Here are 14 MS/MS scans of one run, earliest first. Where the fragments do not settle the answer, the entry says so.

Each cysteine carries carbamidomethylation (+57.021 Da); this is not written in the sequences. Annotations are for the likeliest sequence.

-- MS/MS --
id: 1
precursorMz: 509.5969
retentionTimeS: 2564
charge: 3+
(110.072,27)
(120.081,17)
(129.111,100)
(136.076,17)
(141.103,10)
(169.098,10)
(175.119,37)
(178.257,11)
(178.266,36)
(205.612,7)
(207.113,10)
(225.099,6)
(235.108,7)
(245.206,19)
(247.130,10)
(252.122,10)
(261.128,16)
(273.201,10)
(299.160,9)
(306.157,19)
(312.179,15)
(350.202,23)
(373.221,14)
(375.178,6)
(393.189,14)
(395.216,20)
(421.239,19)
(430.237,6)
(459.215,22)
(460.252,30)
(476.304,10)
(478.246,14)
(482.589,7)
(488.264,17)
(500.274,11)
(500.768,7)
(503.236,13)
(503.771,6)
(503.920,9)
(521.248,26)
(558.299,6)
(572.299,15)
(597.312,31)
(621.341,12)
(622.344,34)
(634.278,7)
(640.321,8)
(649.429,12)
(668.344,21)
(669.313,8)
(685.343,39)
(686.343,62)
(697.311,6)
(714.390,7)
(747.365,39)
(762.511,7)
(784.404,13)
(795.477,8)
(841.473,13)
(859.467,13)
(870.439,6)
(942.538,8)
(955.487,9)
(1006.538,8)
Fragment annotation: -
Suggested sequence: no confident match

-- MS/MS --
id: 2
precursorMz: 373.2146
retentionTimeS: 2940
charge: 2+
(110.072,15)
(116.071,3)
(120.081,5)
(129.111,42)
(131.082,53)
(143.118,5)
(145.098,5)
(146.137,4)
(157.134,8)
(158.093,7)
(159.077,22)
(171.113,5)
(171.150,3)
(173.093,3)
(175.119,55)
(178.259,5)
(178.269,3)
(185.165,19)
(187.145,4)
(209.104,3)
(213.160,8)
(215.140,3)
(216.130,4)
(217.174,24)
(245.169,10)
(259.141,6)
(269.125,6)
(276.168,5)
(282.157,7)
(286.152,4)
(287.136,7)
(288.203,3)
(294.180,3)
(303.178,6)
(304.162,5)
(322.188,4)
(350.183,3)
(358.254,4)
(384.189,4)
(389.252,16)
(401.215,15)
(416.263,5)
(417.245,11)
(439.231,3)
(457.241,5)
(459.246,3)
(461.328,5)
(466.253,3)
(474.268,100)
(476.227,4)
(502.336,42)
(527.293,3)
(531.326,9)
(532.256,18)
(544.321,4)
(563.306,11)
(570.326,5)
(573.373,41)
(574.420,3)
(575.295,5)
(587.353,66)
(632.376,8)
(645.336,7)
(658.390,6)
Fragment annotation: [(474.268, "y4+"), (587.353, "y5+"), (175.119, "y1+"), (131.082, "a2+"), (159.077, "b2+"), (417.245, "y3+"), (287.136, "y2-NH3+"), (158.093, "y1-NH3+"), (658.390, "y6+"), (171.113, "internal LG"), (143.118, "internal LG-CO"), (304.162, "y2+"), (457.241, "y4-NH3+"), (570.326, "y5-NH3+"), (286.152, "y2-H2O+"), (294.180, "y5++")]
Suggested sequence: SALGLER, almost certain, 98%
Residues whose order the peaks leave open: none

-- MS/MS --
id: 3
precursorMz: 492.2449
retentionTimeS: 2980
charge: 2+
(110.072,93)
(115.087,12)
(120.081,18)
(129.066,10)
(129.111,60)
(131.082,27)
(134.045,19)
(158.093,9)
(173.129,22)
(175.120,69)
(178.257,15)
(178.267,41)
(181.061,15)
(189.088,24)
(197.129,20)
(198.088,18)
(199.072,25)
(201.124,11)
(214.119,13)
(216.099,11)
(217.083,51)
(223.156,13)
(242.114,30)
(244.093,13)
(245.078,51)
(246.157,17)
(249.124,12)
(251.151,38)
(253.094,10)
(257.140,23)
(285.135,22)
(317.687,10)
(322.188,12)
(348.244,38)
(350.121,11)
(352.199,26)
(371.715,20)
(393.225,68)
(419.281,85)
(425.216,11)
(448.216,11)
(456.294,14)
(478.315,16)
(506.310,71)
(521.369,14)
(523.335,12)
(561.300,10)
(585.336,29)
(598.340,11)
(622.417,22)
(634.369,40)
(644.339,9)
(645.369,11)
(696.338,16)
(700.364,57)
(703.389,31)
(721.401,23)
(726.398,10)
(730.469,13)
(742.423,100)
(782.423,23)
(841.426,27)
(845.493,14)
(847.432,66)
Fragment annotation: [(110.072, "imm H"), (506.310, "b5+"), (393.225, "b4+"), (245.078, "y2-H2O+"), (634.369, "b6+"), (251.151, "b2+"), (703.389, "b7-H2O+"), (352.199, "b7-H2O++"), (721.401, "b7+"), (134.045, "y1+"), (478.315, "a5+"), (223.156, "a2+"), (322.188, "b3+"), (350.121, "y3+"), (317.687, "b6++")]
Suggested sequence: HLAALQSED, highly likely, 90%
Residues whose order the peaks leave open: H1-L2

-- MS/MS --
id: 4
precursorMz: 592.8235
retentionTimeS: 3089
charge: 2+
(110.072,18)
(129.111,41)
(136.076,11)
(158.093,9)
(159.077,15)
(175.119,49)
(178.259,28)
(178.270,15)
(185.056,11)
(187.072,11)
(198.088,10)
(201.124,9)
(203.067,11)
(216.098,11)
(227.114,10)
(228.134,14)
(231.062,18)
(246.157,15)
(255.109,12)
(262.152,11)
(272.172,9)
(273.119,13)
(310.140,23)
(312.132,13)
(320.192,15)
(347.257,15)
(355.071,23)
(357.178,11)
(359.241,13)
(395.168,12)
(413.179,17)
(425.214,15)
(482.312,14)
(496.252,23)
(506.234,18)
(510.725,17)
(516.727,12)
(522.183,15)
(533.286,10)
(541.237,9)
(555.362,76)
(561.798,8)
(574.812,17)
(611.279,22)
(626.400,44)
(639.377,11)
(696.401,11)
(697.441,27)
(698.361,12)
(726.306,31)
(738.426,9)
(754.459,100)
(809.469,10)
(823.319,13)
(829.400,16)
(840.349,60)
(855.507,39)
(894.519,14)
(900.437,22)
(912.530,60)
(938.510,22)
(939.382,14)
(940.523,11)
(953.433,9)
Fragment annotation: -
Suggested sequence: not identified
Several fragments fit a peptide of similar m/z: DDLNDDAYSR (2+), giving y1+ 175.119, b2+ 231.062, y2+ 262.152, y3+ 425.214, y4+ 496.252, y5+ 611.279, y6+ 726.306, y7+ 840.349, y8+ 953.433

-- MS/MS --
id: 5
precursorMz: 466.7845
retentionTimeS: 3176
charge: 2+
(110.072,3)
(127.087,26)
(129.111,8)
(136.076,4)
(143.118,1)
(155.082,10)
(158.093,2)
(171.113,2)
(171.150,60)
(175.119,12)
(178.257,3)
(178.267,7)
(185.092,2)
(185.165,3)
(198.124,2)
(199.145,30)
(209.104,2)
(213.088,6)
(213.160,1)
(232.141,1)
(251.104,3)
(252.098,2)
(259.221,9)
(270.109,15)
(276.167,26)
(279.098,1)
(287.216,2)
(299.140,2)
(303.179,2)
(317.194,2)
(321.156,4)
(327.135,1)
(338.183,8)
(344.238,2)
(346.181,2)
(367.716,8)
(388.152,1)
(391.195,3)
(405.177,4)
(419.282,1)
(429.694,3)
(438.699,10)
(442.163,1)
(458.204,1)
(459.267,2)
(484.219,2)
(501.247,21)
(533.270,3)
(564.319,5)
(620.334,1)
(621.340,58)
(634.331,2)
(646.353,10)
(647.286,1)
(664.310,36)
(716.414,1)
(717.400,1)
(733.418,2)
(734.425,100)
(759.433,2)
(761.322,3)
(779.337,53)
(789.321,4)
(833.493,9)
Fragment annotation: [(734.425, "y6+"), (171.150, "a2+"), (621.340, "y5+"), (199.145, "b2+"), (175.119, "y1+"), (833.493, "y7+"), (367.716, "y6++"), (185.165, "internal VI-CO"), (158.093, "y1-NH3+"), (717.400, "y6-NH3+"), (213.160, "internal VI"), (716.414, "y6-H2O+"), (232.141, "y2+")]
Suggested sequence: VVIIFEGR, about even, 55% / something unlisted, about even, 45%
Likely co-fragmented peptide: GPDYYYR (2+), giving b2+ 155.082, b3+ 270.109, y2+ 338.183, y3+ 501.247, y4+ 664.310, y5+ 779.337

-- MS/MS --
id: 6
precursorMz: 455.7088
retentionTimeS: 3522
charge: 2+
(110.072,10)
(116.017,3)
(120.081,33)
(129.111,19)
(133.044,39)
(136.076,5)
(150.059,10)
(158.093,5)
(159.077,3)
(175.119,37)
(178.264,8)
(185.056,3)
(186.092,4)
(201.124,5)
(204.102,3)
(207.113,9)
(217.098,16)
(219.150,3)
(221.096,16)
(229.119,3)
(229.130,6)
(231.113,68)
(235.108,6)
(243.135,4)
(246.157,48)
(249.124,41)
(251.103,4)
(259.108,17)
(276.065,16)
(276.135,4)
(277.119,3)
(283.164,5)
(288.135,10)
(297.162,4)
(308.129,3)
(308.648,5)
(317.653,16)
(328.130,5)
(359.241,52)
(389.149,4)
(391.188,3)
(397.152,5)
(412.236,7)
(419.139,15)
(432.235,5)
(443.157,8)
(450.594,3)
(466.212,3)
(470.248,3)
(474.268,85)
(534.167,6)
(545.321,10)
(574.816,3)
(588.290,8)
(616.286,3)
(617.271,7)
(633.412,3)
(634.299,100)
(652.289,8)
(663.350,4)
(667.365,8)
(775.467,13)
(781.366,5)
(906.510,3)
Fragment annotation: [(634.299, "y5+"), (474.268, "y4+"), (359.241, "y3+"), (246.157, "y2+"), (249.124, "a2+"), (133.044, "imm C(cam)"), (175.119, "y1+"), (120.081, "imm F"), (259.108, "b2-H2O+"), (317.653, "y5++"), (276.065, "internal CD"), (419.139, "b3-H2O+"), (617.271, "y5-NH3+"), (229.130, "y2-NH3+"), (534.167, "b4-H2O+"), (781.366, "y6+"), (158.093, "y1-NH3+"), (308.648, "y5-H2O++"), (201.124, "internal DI-CO"), (389.149, "internal CDI"), (229.119, "internal DI"), (391.188, "y6++"), (277.119, "b2+"), (616.286, "y5-H2O+")]
Suggested sequence: EFCDIAR, almost certain, 98%
Residues whose order the peaks leave open: none

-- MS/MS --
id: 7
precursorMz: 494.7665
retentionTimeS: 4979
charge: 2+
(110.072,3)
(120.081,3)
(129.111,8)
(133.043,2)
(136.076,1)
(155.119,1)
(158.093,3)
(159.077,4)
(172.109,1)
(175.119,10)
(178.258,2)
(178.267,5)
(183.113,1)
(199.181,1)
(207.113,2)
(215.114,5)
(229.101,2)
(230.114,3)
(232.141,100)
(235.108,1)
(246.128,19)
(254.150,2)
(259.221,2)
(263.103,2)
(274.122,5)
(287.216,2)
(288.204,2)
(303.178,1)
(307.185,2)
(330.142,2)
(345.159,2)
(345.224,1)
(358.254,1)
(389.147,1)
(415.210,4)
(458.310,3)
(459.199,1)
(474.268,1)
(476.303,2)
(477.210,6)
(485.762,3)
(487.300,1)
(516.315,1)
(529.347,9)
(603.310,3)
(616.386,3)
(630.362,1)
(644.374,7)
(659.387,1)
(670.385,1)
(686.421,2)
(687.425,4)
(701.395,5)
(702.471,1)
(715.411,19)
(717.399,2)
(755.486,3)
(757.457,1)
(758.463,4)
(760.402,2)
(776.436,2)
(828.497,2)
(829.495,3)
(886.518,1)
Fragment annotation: [(715.411, "y7+"), (246.128, "a2+"), (175.119, "y1+"), (529.347, "y5+"), (644.374, "y6+"), (274.122, "b2+"), (458.310, "y4+"), (158.093, "y1-NH3+"), (485.762, "prec-H2O++"), (828.497, "y8+"), (345.159, "b3+"), (288.204, "y2+"), (133.043, "a1+")]
Suggested sequence: CLADAGIIR, almost certain, 99%
Residues whose order the peaks leave open: G6-I7

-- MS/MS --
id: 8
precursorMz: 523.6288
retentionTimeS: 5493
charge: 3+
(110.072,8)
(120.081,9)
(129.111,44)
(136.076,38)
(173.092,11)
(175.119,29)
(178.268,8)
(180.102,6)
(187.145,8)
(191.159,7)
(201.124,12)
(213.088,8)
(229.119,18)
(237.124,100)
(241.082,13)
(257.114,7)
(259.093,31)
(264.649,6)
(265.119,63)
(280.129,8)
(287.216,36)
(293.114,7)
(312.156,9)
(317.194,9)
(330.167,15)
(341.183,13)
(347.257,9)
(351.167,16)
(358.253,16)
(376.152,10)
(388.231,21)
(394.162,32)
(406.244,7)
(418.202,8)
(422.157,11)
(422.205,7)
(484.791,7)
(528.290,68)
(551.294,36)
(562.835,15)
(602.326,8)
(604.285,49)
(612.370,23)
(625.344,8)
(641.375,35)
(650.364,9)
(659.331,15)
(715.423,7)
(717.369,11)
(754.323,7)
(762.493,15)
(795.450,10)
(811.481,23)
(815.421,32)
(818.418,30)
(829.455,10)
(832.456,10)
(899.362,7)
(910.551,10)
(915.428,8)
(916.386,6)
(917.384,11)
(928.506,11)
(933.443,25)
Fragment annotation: [(528.290, "b6+"), (641.375, "b7+"), (815.421, "y8+"), (175.119, "y1+"), (811.481, "b9+"), (330.167, "y6++"), (659.331, "y6+"), (928.506, "y9+"), (910.551, "b10+"), (625.344, "b13-NH3++"), (406.244, "b9++"), (264.649, "b6++")]
Suggested sequence: RGGSAVILGVMPQGAR, highly likely, 90%
Residues whose order the peaks leave open: R1-V6, M11-A15
Likely co-fragmented peptide: IDTLWENR (2+), giving b2+ 229.119, y3+ 418.202, y4+ 604.285, y5+ 717.369, y6+ 818.418, y7+ 933.443

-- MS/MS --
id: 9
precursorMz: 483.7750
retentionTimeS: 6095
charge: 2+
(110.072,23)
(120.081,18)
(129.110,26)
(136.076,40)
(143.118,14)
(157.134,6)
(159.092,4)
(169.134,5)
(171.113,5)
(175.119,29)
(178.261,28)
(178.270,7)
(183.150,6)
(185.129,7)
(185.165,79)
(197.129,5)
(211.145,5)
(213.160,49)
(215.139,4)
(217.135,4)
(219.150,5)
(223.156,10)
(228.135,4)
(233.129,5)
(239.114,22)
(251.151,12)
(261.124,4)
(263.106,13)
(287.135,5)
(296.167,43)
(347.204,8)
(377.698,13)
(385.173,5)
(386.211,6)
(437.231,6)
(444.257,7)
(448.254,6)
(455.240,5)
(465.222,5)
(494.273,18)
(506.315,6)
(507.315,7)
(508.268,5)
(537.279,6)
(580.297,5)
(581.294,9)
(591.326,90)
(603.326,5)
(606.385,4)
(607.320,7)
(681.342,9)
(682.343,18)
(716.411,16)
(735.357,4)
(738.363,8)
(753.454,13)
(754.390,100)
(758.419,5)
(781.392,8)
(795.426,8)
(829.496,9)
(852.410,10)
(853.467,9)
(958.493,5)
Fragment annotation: [(754.390, "y6+"), (591.326, "y5+"), (185.165, "a2+"), (213.160, "b2+"), (296.167, "y5++"), (136.076, "imm Y"), (175.119, "y1+"), (120.081, "imm F"), (494.273, "y4+"), (377.698, "y6++"), (347.204, "y3+"), (233.129, "internal YP-CO"), (261.124, "internal YP")]
Suggested sequence: LVYPFTAR, highly likely, 95%
Residues whose order the peaks leave open: L1-V2, T6-A7

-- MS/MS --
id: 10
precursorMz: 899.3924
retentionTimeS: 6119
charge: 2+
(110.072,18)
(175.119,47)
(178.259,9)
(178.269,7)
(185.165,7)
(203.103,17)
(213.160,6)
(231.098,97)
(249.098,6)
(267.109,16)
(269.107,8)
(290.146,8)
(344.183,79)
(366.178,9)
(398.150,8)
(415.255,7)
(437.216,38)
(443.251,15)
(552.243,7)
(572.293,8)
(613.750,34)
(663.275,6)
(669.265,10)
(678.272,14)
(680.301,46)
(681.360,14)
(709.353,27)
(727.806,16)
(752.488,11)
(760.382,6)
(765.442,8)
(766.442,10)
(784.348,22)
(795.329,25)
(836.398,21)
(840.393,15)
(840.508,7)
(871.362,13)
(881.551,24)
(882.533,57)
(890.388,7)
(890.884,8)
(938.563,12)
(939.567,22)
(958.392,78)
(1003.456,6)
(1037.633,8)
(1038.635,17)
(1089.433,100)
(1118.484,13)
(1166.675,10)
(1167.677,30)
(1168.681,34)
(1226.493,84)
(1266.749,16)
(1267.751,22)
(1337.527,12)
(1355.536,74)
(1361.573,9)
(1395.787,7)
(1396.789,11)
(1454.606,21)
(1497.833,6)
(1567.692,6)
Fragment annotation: [(1089.433, "y8+"), (231.098, "b2+"), (1226.493, "y9+"), (344.183, "b3+"), (958.392, "y7+"), (1355.536, "y10+"), (175.119, "y1+"), (680.301, "y5+"), (437.216, "y3+"), (613.750, "y9++"), (709.353, "b6+"), (795.329, "y6+"), (784.348, "y12++"), (1454.606, "y11+"), (110.072, "imm H"), (203.103, "a2+"), (727.806, "y11++"), (267.109, "internal EH"), (840.393, "b7+"), (443.251, "b4+"), (678.272, "y10++"), (681.360, "a6+"), (1118.484, "b9+"), (1337.527, "y10-H2O+"), (669.265, "y10-H2O++"), (366.178, "internal VEH"), (1361.573, "b11+"), (890.884, "prec-NH3++"), (290.146, "y2+"), (398.150, "internal EHM"), (572.293, "b5+"), (269.107, "internal HM"), (185.165, "internal LV-CO"), (415.255, "a4+"), (552.243, "y4+"), (890.388, "prec-H2O++"), (1003.456, "b8+"), (1567.692, "y12+"), (663.275, "y5-NH3+"), (249.098, "internal EH-H2O"), (213.160, "internal LV")]
Suggested sequence: TELVEHMYDQDFDR, almost certain, 99%
Residues whose order the peaks leave open: T1-E2

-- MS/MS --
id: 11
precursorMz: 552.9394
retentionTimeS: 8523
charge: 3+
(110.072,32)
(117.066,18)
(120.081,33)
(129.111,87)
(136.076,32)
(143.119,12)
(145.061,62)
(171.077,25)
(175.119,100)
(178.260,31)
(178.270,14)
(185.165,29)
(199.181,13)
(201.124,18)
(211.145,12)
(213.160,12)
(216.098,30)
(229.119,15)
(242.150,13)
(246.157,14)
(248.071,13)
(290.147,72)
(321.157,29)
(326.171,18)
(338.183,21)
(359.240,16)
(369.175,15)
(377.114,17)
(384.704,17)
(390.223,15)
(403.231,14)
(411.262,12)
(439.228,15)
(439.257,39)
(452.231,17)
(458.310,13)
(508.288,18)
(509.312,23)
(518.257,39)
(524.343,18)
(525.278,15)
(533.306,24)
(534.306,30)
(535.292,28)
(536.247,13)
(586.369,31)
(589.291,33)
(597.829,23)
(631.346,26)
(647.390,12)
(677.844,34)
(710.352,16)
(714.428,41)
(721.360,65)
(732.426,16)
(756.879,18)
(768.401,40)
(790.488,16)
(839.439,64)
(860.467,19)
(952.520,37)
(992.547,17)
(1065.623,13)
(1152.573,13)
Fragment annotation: [(175.119, "y1+"), (290.147, "y2+"), (721.360, "y12++"), (839.439, "y7+"), (145.061, "b2+"), (768.401, "y6+"), (518.257, "y4+"), (952.520, "y8+"), (677.844, "y11++"), (110.072, "imm H"), (216.098, "b3+"), (631.346, "y5+"), (533.306, "y9++"), (597.829, "y10++"), (201.124, "internal LD-CO"), (117.066, "a2+"), (756.879, "y13++"), (377.114, "internal SCE"), (384.704, "y6++"), (229.119, "internal LD"), (248.071, "internal SC")]
Suggested sequence: SGASCELLAHLLDDR, almost certain, 99%
Residues whose order the peaks leave open: S1-G2, L12-D13

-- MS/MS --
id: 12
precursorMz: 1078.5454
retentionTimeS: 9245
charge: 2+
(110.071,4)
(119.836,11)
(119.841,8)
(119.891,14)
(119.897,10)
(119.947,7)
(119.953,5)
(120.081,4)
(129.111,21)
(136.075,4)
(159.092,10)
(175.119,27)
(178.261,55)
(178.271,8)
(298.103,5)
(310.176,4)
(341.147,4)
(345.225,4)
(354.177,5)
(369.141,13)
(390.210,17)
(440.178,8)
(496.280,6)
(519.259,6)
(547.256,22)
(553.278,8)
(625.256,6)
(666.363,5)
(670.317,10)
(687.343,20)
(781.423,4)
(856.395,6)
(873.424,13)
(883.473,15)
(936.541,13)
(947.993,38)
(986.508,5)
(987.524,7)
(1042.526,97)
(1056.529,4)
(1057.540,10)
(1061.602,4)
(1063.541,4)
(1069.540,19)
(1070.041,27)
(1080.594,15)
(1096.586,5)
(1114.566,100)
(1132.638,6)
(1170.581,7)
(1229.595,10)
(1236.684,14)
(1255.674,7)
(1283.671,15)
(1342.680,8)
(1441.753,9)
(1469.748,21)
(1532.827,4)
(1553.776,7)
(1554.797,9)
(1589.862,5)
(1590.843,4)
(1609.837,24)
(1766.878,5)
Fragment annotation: -
Suggested sequence: not identified

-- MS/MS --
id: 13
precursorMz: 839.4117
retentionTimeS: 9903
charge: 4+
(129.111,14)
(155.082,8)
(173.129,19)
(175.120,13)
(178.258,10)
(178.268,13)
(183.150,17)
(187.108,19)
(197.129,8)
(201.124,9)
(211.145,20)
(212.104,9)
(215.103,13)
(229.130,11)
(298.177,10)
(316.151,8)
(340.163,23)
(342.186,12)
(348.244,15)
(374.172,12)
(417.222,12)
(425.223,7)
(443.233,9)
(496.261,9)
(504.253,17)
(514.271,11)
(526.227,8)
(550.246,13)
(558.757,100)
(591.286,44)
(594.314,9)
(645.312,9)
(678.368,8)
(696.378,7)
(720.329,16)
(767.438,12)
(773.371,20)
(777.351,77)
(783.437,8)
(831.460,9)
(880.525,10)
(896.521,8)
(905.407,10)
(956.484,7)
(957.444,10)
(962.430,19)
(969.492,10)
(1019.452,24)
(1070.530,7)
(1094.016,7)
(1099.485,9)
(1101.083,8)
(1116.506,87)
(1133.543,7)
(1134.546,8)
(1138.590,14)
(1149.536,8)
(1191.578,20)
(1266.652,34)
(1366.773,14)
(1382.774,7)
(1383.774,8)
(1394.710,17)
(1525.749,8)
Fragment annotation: [(558.757, "y12++"), (1116.506, "y12+"), (777.351, "y8+"), (591.286, "y6+"), (1019.452, "y11+"), (340.163, "internal QPGG"), (211.145, "internal LP"), (1191.578, "y24++"), (187.108, "internal SV"), (962.430, "y10+"), (173.129, "a2+"), (183.150, "internal LP-CO"), (504.253, "y5+"), (720.329, "y7+"), (175.120, "y1+"), (550.246, "y12-NH3++"), (417.222, "y4+"), (342.186, "internal PIM"), (514.271, "internal PIMTA"), (905.407, "y9+"), (298.177, "b3+"), (212.104, "internal PGG"), (1099.485, "y12-NH3+"), (201.124, "b2+"), (645.312, "internal PIMTAM"), (443.233, "internal PIMT"), (1134.546, "y23-NH3++"), (526.227, "internal PGGQGE"), (155.082, "internal PG"), (197.129, "internal PV"), (696.378, "b7-H2O+")]
Suggested sequence: SLPIMTAMGAPVIFDATHSVAQPGGQGESSGGQR, highly likely, 90%
Residues whose order the peaks leave open: S1-L2, I4-A10, P11-Q22, G31-Q33

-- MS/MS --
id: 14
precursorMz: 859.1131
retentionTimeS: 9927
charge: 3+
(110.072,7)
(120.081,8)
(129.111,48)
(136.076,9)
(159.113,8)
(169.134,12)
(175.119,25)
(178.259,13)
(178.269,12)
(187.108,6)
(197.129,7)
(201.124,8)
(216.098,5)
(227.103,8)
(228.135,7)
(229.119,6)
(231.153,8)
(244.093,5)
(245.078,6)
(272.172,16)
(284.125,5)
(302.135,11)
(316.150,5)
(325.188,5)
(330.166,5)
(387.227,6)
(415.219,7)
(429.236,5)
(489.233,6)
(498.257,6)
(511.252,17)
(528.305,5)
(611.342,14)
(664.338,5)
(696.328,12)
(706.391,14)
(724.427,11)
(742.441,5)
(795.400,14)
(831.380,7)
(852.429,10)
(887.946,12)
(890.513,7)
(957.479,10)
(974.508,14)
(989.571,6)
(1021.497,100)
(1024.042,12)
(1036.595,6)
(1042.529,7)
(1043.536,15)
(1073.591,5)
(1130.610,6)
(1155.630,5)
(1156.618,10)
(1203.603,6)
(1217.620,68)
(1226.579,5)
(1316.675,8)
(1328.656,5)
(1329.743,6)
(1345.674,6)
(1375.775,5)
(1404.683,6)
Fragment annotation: [(1021.497, "y9+"), (1217.620, "y11+"), (175.119, "y1+"), (511.252, "y9++"), (611.342, "b6-H2O+"), (795.400, "y7+"), (696.328, "y6+"), (169.134, "internal PV-CO"), (302.135, "b3+"), (724.427, "b7-H2O+"), (227.103, "internal PE"), (159.113, "a2+"), (201.124, "internal IS"), (120.081, "imm F"), (415.219, "b4+"), (228.135, "internal QV"), (197.129, "internal PV"), (229.119, "internal DI"), (1345.674, "y12+"), (498.257, "internal PEVTA"), (187.108, "b2+"), (387.227, "a4+"), (284.125, "b3-H2O+"), (316.150, "internal SDI"), (742.441, "b7+"), (528.305, "b5+"), (429.236, "internal SDIL"), (664.338, "y12-H2O++"), (216.098, "internal SQ"), (1328.656, "y12-NH3+"), (330.166, "internal EVT"), (325.188, "internal VQP")]
Suggested sequence: VSDILTISSSQVQPVPEVTASFDR, highly likely, 90%
Residues whose order the peaks leave open: V1-S2, T6-I7, S8-V12, P14-V15, P16-E17, T19-D23

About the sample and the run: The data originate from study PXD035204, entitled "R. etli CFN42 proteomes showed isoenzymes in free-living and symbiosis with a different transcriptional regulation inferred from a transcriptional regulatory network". The sample comes from Rhizobium etli CFN 42. Sample details: strain: CFN42; material: free-living cells; setting: free-living culture; time: 6 h growth; medium: minimal medium with ammonium chloride and succinate. Protein cleavage by trypsin. Spectra from LTQ, fragmentation method HCD.